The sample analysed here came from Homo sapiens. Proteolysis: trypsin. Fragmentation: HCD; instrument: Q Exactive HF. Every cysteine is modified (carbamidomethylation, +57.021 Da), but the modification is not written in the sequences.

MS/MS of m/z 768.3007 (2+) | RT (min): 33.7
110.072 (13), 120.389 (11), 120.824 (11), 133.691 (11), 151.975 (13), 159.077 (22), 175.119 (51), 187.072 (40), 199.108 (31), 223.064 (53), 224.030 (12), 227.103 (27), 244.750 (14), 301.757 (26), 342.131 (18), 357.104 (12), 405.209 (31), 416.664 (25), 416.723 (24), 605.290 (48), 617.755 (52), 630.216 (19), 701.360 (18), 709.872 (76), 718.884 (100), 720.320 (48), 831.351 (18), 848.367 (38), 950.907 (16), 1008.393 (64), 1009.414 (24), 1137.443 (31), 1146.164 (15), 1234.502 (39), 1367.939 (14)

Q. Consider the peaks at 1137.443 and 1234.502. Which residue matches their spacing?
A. The gap comes to 97.059. The residue that fits is proline (P), residue mass 97.053.

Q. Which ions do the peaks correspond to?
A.
159.077 a(2)
175.119 y(1)
187.072 b(2)
199.108 internal-PE-CO
227.103 internal-PE
342.131 internal-EDP
405.209 y(3)
605.290 y(5)
617.755 y(10)++
630.216 internal-PECQD
720.320 y(6)
831.351 y(7)-NH3
848.367 y(7)
1137.443 y(9)
1234.502 y(10)

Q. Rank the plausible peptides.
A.
* GEDPECQDAETER - 99%